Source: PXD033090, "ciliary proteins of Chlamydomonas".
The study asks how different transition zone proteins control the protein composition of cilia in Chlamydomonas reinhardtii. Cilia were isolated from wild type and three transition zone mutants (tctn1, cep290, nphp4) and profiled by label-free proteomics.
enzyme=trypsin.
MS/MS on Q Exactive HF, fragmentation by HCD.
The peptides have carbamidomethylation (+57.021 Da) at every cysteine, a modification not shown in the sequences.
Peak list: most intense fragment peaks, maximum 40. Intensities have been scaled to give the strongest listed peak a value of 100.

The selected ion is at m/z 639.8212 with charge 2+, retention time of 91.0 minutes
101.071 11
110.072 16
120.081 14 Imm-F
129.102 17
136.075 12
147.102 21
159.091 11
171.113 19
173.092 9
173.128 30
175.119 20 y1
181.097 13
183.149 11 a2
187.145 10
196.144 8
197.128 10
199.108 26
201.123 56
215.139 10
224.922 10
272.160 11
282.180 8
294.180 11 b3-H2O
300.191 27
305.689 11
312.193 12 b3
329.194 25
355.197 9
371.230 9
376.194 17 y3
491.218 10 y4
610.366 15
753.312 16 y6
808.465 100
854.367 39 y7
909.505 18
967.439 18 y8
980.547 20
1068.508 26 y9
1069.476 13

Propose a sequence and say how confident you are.
LPTLTFDDNSR
P(correct): 99%

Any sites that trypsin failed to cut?
It has none.

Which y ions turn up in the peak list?
y1, y3, y4, y6, y7, y8 and y9.

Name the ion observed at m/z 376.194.
The ion observed at m/z 376.194 is y3. It represents the last 3 residues (NSR), charge 1+.

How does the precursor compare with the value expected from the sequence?
Referenced to the computed m/z of 639.8199, the error is +2.1 ppm.